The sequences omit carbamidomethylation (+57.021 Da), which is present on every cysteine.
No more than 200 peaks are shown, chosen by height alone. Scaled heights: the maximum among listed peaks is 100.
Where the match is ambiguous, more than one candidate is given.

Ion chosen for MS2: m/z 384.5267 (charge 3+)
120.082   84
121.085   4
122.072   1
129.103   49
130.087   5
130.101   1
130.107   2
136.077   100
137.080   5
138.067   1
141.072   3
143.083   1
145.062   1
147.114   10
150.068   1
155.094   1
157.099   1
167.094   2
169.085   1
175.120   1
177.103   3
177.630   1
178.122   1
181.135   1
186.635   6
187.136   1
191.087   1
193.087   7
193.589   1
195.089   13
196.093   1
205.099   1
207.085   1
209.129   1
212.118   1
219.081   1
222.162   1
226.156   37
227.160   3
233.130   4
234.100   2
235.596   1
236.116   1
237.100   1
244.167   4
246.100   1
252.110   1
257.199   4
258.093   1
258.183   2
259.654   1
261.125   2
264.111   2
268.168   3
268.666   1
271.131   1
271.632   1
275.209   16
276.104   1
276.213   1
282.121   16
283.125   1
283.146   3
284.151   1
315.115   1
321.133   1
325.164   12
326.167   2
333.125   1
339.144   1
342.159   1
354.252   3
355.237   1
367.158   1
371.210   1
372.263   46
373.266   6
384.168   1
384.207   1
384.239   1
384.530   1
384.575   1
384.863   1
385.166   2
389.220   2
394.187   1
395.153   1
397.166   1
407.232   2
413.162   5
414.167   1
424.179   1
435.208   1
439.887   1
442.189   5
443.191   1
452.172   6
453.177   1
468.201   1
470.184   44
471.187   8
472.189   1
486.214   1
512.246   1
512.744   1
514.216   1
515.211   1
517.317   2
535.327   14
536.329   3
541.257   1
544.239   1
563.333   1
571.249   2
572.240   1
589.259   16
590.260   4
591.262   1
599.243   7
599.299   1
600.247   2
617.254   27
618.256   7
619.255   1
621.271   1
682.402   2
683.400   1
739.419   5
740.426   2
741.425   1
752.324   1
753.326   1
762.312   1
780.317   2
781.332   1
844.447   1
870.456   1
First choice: HGSMGFYPKK (prob. 99%)
Modifications: none; Explained intensity: 90%; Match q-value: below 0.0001; Source protein: 60S ribosomal protein L3 (LOC113506956, A0A7E5WYP5); Protein's organism: Trichoplusia ni; Precursor neutral mass: 1150.558 Da
Peaks accounted for: 120.082 -> imm F, 121.085 -> imm F isotope, 129.103 -> y1-H2O, 130.087 -> y1-NH3, 130.107 -> y1-H2O isotope, 136.077 -> imm Y, 137.080 -> imm Y isotope, 145.062 -> int. GS, 147.114 -> y1, 167.094 -> a2, 177.103 -> int. GF-CO, 178.122 -> y3-NH3^2+, 186.635 -> y3^2+, 187.136 -> y3^2+ isotope, 191.087 -> int. SM-CO, 195.089 -> b2, 196.093 -> b2 isotope, 205.099 -> int. GF, 207.085 -> b4^2+, 219.081 -> int. SM, 226.156 -> int. PK, 227.160 -> int. PK isotope, 233.130 -> int. YP-CO, 235.596 -> b5^2+, 257.199 -> y2-H2O, 258.093 -> int. GSM-H2O, 258.183 -> y2-NH3, 259.654 -> y4-NH3^2+, 261.125 -> int. YP, 264.111 -> b3-H2O, 268.168 -> y4^2+, 275.209 -> y2, 276.104 -> int. GSM, 276.213 -> y2 isotope, 282.121 -> b3, 283.125 -> b3 isotope, 333.125 -> int. GSMG, 354.252 -> y3-H2O, 355.237 -> y3-NH3, 372.263 -> y3, 373.266 -> y3 isotope, 384.530 -> prec^3+, 384.863 -> prec^3+ isotope, 385.166 -> a4, 389.220 -> int. YPK, 395.153 -> b4-H2O, 413.162 -> b4, 414.167 -> b4 isotope, 442.189 -> a5, 443.191 -> a5 isotope, 452.172 -> b5-H2O, 453.177 -> b5-H2O isotope, 470.184 -> b5, 471.187 -> b5 isotope, 472.189 -> b5 2nd isotope, 517.317 -> y4-H2O, 535.327 -> y4, 536.329 -> y4 isotope, 589.259 -> a6, 590.260 -> a6 isotope, 591.262 -> a6 2nd isotope, 599.243 -> b6-H2O, 600.247 -> b6-H2O isotope, 617.254 -> b6, 618.256 -> b6 isotope, 619.255 -> b6 2nd isotope, 682.402 -> y5, 683.400 -> y5 isotope, 739.419 -> y6, 740.426 -> y6 isotope, 741.425 -> y6 2nd isotope, 752.324 -> a7, 753.326 -> a7 isotope, 762.312 -> b7-H2O, 780.317 -> b7, 870.456 -> y7

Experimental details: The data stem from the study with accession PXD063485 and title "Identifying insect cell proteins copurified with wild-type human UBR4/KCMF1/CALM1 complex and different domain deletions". The sample was obtained from Trichoplusia ni. Recorded for this sample: strain: High Five cells; material: purified recombinant human UBR4/KCMF1/CALM1 complex with copurified insect proteins; extract: HisTrap affinity and size-exclusion purification. Cleaved with trypsin. Instrument: Orbitrap Exploris 480; fragmentation: HCD.